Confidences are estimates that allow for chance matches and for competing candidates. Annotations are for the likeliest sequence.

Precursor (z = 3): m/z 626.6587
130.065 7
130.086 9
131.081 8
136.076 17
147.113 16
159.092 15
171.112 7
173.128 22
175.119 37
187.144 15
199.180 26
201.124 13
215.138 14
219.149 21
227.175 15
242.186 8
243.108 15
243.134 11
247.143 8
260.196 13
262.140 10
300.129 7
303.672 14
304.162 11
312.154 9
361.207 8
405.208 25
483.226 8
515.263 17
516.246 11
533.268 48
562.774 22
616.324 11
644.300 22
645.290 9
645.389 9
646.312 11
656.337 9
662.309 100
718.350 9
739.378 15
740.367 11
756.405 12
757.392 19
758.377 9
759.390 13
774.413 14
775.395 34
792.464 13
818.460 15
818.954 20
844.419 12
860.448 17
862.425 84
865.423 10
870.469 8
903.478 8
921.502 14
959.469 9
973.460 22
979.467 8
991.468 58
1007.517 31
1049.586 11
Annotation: y5+ = 662.309, y7+ = 862.425, y8+ = 991.468, y4+ = 533.268, y1+ = 175.119, y6+ = 775.395, a2+ = 199.180, y3+ = 405.208, y8-H2O+ = 973.460, y5-H2O+ = 644.300, internal SI-CO = 173.128, b7-NH3+ = 757.392, b2+ = 227.175, internal NQ = 243.108, internal TI-CO = 187.144, b7+ = 774.413, internal TI = 215.138, internal SI = 201.124, b7-H2O+ = 756.405, y7-H2O+ = 844.419, internal IE = 243.134, y2+ = 304.162, y4-NH3+ = 516.246, b6-NH3+ = 656.337, b8-NH3+ = 870.469, internal NQG = 300.129
Best candidate: LLNQGFTIESIEQTER 99%
Chemical formula: C81H132N22O29 | Calculated monoisotopic mass: 1876.9531 Da | Explained intensity: 58% | Backbone bonds with an ion: 10 of 15 | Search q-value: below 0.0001 | From protein: CBS domain-containing protein (IGS65_000445, A0AAX1K3D0) | Protein positions: 200-215 | Neutral mass: 1876.954 Da | Order not fixed by the main ion series: N3-T7

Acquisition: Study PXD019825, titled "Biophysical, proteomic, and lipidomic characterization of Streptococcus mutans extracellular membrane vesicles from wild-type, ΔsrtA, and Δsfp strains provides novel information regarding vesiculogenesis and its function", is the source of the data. Taxon: Streptococcus mutans serotype C. Conditions of this sample: material: cytoplasmic membrane; medium: Terleckyj defined medium; genotype: wild type. Proteolysis was carried out with trypsin. The mass spectrometer was Q Exactive HF.